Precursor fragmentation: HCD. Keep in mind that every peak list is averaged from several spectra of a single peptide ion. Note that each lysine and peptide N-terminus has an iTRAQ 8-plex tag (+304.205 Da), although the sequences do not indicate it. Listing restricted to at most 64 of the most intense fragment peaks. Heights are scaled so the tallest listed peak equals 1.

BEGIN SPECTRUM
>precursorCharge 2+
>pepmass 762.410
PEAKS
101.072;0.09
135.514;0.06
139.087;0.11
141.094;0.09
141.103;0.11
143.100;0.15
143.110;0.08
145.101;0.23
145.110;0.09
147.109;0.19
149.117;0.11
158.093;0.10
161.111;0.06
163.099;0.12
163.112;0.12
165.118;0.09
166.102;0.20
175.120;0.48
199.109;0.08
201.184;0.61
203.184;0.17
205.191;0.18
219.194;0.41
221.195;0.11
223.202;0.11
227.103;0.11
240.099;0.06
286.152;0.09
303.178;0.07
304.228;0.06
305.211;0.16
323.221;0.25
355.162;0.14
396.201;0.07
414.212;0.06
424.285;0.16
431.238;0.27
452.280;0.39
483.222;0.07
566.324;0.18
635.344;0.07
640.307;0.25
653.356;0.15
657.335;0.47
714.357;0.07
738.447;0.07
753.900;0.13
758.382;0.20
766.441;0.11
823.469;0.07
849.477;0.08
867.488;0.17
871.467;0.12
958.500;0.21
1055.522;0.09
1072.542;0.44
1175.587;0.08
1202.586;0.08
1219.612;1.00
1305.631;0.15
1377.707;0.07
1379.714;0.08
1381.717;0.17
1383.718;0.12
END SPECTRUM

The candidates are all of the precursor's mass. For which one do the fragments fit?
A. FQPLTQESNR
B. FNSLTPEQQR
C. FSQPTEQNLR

B

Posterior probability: 0.99
Peak identities: 101.072 (immonium Q), 158.093 (y1-17), 175.120 (y1), 286.152 (y2-17), 303.178 (y2), 305.211 (tag ion), 355.162 (int(PEQ)), 414.212 (y3-17), 424.285 (a1), 431.238 (y3), 452.280 (b1), 483.222 (int(PEQQ)), 566.324 (b2), 635.344 (b3-18), 640.307 (y5-17), 653.356 (b3), 657.335 (y5), 738.447 (a4), 753.900 (precursor-17^2), 758.382 (y6), 766.441 (b4), 849.477 (b5-18), 867.488 (b5), 871.467 (y7), 958.500 (y8), 1055.522 (y9-17), 1072.542 (y9)